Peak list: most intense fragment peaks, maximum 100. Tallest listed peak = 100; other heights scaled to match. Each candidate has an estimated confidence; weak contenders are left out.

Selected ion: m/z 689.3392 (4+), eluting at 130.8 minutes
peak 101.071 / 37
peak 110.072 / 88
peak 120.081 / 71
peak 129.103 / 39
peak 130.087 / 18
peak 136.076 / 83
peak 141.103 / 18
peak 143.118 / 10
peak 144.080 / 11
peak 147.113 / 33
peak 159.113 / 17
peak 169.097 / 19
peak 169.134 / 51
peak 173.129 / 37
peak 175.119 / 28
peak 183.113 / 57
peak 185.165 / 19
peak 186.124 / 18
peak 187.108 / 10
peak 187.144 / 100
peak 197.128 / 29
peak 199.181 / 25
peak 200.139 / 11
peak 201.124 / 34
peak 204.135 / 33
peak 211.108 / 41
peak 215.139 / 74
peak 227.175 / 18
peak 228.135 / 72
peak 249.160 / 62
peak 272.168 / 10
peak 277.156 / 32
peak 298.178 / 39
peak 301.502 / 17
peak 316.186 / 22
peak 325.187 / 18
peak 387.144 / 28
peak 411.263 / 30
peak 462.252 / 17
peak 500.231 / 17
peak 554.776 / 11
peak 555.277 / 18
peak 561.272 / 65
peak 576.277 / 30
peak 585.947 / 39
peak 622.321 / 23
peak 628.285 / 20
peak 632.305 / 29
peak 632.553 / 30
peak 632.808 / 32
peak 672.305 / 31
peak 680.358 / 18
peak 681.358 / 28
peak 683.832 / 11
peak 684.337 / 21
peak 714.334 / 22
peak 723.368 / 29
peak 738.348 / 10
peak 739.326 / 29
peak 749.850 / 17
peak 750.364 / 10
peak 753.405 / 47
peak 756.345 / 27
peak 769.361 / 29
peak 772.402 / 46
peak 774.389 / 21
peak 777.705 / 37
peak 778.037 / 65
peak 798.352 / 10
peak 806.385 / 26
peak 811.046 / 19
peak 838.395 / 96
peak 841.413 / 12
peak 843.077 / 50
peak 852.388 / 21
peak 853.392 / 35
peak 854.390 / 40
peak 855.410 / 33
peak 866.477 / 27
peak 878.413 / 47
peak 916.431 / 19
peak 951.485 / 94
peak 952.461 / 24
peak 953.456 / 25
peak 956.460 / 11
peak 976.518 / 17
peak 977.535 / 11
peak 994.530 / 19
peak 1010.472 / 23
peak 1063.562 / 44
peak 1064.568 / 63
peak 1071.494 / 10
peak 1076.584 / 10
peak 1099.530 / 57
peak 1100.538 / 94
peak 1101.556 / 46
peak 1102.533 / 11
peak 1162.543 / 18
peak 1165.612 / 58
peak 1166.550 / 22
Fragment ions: y1 +K (147.113), y2 +G (204.135), y5 +PME (561.272), y6 +A (632.305), y7 +H (769.361), y8 +F (916.431), y10 +AL (1100.538), y12^2 +HE (683.832), y15^2 +PYE (878.413), y15^3 (585.947), y20^3 (777.705), y22^3 +PV (843.077), b2 +LN (228.135), b3 +P (325.187), y1-H2O (129.103), y1-NH3 (130.087), y2-H2O (186.124), y2-NH3 (187.108), b2-NH3 (211.108), b8-H2O (866.477), a2 (200.139), imm. H (110.072), imm. F (120.081), imm. Y (136.076), y20^3+i (778.037)
Proposed peptide: LNPVGAK[Carbamidomethyl]FDPYEHEALFHAPMEGK - 65%; else something unlisted - 35%

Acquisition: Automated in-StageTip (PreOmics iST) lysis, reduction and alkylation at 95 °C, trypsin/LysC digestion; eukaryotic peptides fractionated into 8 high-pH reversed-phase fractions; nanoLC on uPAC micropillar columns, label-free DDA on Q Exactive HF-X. Sample conditions: organism: Gallus gallus; fraction: high-pH fraction 7. The digestion used trypsin. Fragmentation was carried out by HCD.